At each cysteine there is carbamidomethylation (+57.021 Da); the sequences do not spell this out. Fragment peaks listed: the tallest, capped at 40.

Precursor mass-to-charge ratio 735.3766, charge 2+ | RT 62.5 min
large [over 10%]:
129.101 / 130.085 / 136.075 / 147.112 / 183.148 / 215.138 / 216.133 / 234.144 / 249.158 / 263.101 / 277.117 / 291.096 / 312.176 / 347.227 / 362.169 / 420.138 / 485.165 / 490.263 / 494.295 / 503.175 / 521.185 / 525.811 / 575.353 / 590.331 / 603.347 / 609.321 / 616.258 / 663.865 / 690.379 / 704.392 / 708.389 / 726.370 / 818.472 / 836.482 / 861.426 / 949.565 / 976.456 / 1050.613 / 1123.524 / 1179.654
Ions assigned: y1 +K at 147.112; y2 +S at 234.144; y3 +L at 347.227; y4 +F at 494.295; y5 +D at 609.321; y6 +V at 708.389; y7 +K at 836.482; y8 +L at 949.565; y9 +T at 1050.613; y9++ at 525.811; y10 +E at 1179.654; y10++ at 590.331; y11++ +F at 663.865; b2 +(+27.99)-DF at 291.096; b3 +E at 420.138; b4 +T at 521.185; b7 +LKV at 861.426; b8 +D at 976.456; b9 +F at 1123.524; y1-H2O at 129.101; y1-NH3 at 130.085; y2-H2O at 216.133; y6-H2O at 690.379; y7-H2O at 818.472; b4-H2O at 503.175; b5-H2O at 616.258; a2 at 263.101; precursor-H2O++ at 726.370; int TL at 215.138; int FE at 277.117; int VDF at 362.169; int KVDF at 490.263
Top candidate: (+27.99)-DFETLKVDFLSK
P(correct): 90%
Formula: C68H104N14O22; Calculated mass: 1468.7450 Da; Protein match: Glutathione S-transferase class-mu 26 kDa isozyme (P08515); Protein positions: 114-125; Organism: Schistosoma japonicum; Residues the ladder does not order: none

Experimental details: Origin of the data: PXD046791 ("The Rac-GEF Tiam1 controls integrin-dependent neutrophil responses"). Species of origin: Mus musculus. The study asks how the Rac-GEF Tiam1 controls neutrophil adhesion, migration and effector responses. Proteins binding nucleotide-free GST-Rac1-G15A were pulled down from fMLP-stimulated wild type and Tiam1 knockout mouse neutrophils and identified by mass spectrometry. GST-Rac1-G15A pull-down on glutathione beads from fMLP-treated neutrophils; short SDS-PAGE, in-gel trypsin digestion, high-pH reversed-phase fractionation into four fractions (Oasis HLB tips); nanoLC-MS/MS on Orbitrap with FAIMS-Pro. The sample: material: neutrophils; treatment: fMLP; bait GST-Rac1-G15A; extract: GST-Rac1-G15A pull-down, high-pH reversed-phase fractions. Enzyme: trypsin. The fragmentation method was HCD, and the measurements were made on Orbitrap Fusion Lumos.